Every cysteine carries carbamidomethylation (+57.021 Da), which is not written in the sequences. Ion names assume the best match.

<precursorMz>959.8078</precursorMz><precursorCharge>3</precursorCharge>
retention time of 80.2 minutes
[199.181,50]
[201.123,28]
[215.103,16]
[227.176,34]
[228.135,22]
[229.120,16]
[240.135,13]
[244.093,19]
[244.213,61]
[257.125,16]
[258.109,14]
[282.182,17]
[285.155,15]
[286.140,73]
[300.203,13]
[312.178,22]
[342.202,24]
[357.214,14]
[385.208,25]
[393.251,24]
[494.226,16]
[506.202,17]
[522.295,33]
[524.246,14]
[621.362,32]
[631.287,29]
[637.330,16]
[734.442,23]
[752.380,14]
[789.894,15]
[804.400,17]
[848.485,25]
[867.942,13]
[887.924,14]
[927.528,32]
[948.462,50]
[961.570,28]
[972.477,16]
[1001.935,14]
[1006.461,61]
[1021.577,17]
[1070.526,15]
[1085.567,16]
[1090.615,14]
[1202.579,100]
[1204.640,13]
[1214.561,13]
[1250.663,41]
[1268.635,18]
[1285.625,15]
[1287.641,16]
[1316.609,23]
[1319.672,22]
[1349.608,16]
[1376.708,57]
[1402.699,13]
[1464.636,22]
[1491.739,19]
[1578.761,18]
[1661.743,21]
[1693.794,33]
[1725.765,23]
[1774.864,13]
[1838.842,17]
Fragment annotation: y2 +HR = 312.178; y6 = 804.400; y8 +SD = 1006.461; y10 +PV = 1202.579; y11 +M(ox) = 1349.608; y12 +D = 1464.636; y14 +NF = 1725.765; y15 +I = 1838.842; b3 +GID = 286.140; b4 +V = 385.208; y11-CH4SO = 1285.625; y22-H2O²⁺ = 1287.641; b10-H2O = 1021.577; a4 = 357.214
Leading candidate: GIDVQQVSLVINFDM(ox)PVSDESYIHR 0.90
PTMs: oxidation on M15; Elemental formula: C126H197N33O42S; Theoretical neutral mass: 2876.4015 Da; Precursor error: +0.0 ppm; Share of listed intensity explained: 28%; Backbone bonds with an ion: 10 of 24; Protein's organism: Entamoeba histolytica

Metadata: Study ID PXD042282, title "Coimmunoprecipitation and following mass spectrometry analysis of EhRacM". The sample was prepared from Entamoeba histolytica HM-1:IMSS. Recorded for this sample: strain: HM-1:IMSS; material: trophozoites; genotype: HA-EhRacM overexpression; treatment: DSP crosslinking; medium: BIS medium; extract: anti-HA co-immunoprecipitation eluate. The sample was digested using trypsin. Run on Orbitrap Fusion Lumos.